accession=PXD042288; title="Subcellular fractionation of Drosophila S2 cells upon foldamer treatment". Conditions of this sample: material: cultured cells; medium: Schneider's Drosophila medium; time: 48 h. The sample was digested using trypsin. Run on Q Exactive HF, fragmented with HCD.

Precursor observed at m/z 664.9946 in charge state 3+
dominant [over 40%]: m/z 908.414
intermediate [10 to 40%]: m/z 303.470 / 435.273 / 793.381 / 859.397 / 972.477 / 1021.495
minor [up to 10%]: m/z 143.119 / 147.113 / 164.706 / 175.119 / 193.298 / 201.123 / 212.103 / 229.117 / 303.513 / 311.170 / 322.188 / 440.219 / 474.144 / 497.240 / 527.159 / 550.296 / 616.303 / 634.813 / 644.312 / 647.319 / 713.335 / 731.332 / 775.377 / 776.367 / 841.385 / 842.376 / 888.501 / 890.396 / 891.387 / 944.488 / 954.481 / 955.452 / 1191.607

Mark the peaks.
175.119 -> y1 +R, 322.188 -> y2 +F, 435.273 -> y3 +I, 550.296 -> y4 +D, 793.381 -> y6 +EN, 908.414 -> y7 +D, 1021.495 -> y8 +I, 1191.607 -> y10 +GL, 212.103 -> b2 +NP, 311.170 -> b3 +V, 440.219 -> b4 +E, 497.240 -> b5 +G, 644.312 -> b6 +F, 731.332 -> b7 +S, 859.397 -> b9 +AG, 972.477 -> b10 +L, 647.319 -> y5-NH3, 775.377 -> y6-H2O, 776.367 -> y6-NH3, 890.396 -> y7-H2O, 891.387 -> y7-NH3, 713.335 -> b7-H2O, 841.385 -> b9-H2O, 842.376 -> b9-NH3, 954.481 -> b10-H2O, 955.452 -> b10-NH3, 944.488 -> a10, 201.123 -> internal VE-CO, 229.117 -> internal VE, 474.144 -> internal DEND

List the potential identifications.
#1 NPVEGFSAGLIDENDIFR 99%

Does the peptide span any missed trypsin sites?
Zero.

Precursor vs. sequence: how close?
The error is +1.6 ppm, given a calculated m/z of 664.9936.